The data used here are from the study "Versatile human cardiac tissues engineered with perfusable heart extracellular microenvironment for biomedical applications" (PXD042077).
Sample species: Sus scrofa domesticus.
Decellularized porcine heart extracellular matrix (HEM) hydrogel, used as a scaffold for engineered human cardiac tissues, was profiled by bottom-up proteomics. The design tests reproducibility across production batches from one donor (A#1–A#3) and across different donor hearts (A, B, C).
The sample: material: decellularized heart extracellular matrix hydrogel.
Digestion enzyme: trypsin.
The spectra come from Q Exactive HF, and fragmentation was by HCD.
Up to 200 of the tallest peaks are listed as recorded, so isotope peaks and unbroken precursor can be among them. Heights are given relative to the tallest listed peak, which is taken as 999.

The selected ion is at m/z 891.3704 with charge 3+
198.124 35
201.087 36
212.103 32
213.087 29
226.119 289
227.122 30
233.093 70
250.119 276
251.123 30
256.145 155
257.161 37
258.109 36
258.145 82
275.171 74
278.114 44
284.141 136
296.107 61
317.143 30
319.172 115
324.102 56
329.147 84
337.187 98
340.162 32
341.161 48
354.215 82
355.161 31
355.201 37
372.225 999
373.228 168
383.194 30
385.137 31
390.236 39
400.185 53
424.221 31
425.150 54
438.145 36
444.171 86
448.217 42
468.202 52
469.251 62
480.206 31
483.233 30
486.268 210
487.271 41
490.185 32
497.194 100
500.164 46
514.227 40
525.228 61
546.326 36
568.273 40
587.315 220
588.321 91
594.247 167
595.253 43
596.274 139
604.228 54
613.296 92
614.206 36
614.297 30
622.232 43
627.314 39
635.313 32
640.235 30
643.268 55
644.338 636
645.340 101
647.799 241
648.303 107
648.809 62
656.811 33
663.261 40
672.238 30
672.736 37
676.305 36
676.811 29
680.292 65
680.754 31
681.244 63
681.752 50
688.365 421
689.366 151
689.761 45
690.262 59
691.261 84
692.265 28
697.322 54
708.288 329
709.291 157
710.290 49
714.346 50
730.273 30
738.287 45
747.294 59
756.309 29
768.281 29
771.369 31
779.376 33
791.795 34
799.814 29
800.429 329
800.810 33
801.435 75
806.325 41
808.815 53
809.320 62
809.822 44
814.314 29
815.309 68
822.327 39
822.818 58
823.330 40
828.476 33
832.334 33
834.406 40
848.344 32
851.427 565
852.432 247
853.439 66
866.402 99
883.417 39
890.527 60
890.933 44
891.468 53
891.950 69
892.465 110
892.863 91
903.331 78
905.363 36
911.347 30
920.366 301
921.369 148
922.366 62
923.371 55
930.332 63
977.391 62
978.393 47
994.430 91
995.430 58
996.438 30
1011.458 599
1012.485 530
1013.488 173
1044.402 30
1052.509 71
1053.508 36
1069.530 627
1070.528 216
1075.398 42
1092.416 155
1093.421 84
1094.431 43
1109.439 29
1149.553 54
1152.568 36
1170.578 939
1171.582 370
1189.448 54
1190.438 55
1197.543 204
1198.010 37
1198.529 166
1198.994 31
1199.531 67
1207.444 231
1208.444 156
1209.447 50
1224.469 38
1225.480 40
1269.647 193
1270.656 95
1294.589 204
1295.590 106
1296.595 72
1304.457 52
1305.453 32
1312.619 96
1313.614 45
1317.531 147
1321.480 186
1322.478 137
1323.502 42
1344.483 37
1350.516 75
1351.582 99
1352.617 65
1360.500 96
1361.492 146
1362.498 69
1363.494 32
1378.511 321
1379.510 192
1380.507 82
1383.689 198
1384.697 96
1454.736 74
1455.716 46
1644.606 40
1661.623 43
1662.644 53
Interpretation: NYC[+57.0215]RNPDGDDNGPWC[+57.0215]YTTNPQK, probability 99%
Modified residues: carbamidomethylation on C3 and carbamidomethylation on C15; Error: +2.9 ppm; Share of listed intensity explained: 55%; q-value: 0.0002; Neutral mass: 2671.089 Da; Order taken from the database: N1-Y2, P6-D7, Q21-K22
Fragment annotation: {"372.225": "y3", "1011.458": "y8", "851.427": "y7", "688.365": "y6", "708.288": "b5", "1378.511": "b12", "920.366": "b7", "226.119": "PQ internal", "250.119": "a2", "852.432": "y7 13C", "647.799": "y10^2", "1207.444": "b10", "587.315": "y5", "486.268": "y4", "1294.589": "y10", "1197.543": "y9", "1379.510": "b12 13C", "1321.480": "b11", "373.228": "y3 13C", "594.247": "b4", "709.291": "b5 13C", "1208.444": "b10 13C", "1092.416": "b9", "256.145": "PW-28 internal", "689.366": "y6 13C", "921.369": "b7 13C", "1361.492": "b12-17", "1322.478": "b11 13C", "284.141": "PW internal", "648.303": "y10^2 13C", "1295.590": "y10 13C", "1360.500": "b12-18", "994.430": "y8-17", "588.321": "y5 13C", "444.171": "PWC[+57.0215] internal", "1093.421": "b9 13C", "691.261": "b5-17", "1380.507": "b12 13C2", "258.145": "y2-17", "354.215": "y3-18", "1350.516": "a12", "275.171": "y2", "1296.595": "y10 13C2", "1362.498": "b12-17 13C", "853.439": "y7 13C2", "680.292": "a5", "681.244": "b12-17^2", "648.809": "y10^2 13C2", "977.391": "b8", "922.366": "b7 13C2", "296.107": "YC[+57.0215]-28 internal", "690.262": "b12^2 13C", "995.430": "y8-17 13C", "822.818": "b14-17^2", "324.102": "YC[+57.0215] internal", "923.371": "b7 13C3", "604.228": "b10^2", "1189.448": "b10-18", "425.150": "C[+57.0215]YT internal", "1304.457": "b11-17", "1209.447": "b10 13C2", "681.752": "b12-17^2 13C", "710.290": "b5 13C2", "341.161": "GPW internal", "978.393": "b8 13C", "500.164": "PDGDD internal", "689.761": "b12^2", "738.287": "b13^2", "278.114": "b2", "1094.431": "b9 13C2", "595.253": "b4 13C", "1075.398": "b9-17", "487.271": "y4 13C", "834.406": "y7-17", "1644.606": "b14-17", "822.327": "b14-18^2", "355.201": "y3-17", "257.161": "y2-18", "1198.010": "y20^2", "614.206": "PDGDDN internal", "676.305": "y11^2", "438.145": "b3", "198.124": "PQ-28 internal", "340.162": "NPQ internal", "212.103": "NP internal", "1305.453": "b11-17 13C", "1363.494": "b12-17 13C2", "385.137": "PDGD internal", "480.206": "YC[+57.0215]R internal", "680.754": "b12-18^2", "227.122": "PQ internal 13C", "317.143": "TTN internal", "911.347": "b15^2", "251.123": "a2 13C", "996.438": "y8-17 13C2", "483.233": "RNPD internal", "676.811": "y11^2 13C", "213.087": "PD internal", "692.265": "b5-17 13C"}